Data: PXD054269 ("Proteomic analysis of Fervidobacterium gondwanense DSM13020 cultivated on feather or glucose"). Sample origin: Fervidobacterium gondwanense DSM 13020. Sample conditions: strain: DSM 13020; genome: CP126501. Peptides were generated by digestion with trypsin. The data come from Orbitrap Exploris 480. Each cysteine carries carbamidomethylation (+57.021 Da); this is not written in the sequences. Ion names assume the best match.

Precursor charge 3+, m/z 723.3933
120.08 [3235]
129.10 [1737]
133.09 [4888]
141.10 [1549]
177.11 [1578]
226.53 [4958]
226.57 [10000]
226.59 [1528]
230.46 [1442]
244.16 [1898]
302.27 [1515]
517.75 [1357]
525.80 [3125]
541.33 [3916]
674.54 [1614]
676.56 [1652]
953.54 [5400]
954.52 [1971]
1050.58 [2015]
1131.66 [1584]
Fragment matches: 244.16 y2 +PK, 541.33 y5 +PLS, 953.54 y9, 1050.58 y10 +P, 525.80 y10++, 129.10 y1-H2O, 141.10 a2, 120.08 immonium F
Match: APFDKIAVEFPPSIDPLSPK - 0.60
Observed mass: 2167.158 Da